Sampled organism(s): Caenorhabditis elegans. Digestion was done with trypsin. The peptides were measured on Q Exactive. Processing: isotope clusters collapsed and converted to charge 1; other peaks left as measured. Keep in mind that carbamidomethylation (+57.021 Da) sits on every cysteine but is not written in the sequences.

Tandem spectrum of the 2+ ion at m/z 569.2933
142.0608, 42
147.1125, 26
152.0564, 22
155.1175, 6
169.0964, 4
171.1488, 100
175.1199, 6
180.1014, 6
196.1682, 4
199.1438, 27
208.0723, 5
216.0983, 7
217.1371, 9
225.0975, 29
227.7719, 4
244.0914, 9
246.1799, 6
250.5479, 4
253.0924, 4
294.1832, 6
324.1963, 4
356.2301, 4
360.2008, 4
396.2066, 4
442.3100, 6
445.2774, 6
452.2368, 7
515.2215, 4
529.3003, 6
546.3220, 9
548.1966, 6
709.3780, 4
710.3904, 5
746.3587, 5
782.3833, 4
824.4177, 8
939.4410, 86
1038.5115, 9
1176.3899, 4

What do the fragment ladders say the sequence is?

From precursor m/z 569.2933 and charge 2+, the neutral mass comes to 1136.572 Da.

y series, reading in from the C-terminus, initial value water plus a proton (19.018):
y1 147.1125: +128.0947 = K
y2 246.1799: +99.0674 = V
y4 445.2774: +199.0975 = tentatively A + Q, order unknown
y5 546.3220: +101.0446 = T
y6 709.3780: +163.0560 = Y
y7 824.4177: +115.0397 = D
y8 939.4410: +115.0233 = D
y9 1038.5115: +99.0705 = V
MH+ minus the last y ion: 99.07 = V

These singly charged ions give only part of the sequence: VVDDYT<199.0975>VK.

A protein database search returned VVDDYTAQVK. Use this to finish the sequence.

AQ weighs 199.096, for the gap of 199.0975.
Calculated mass 1136.571 Da; observed 1136.572 Da.

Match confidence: 99%
Identified fragments: y1 147.11; a2 171.15; b2 199.14; y2 246.18; y3-H2O 356.23; y4 445.28; y5-NH3 529.30; y5 546.32; y6 709.38; y7 824.42; y8 939.44; y9 1038.51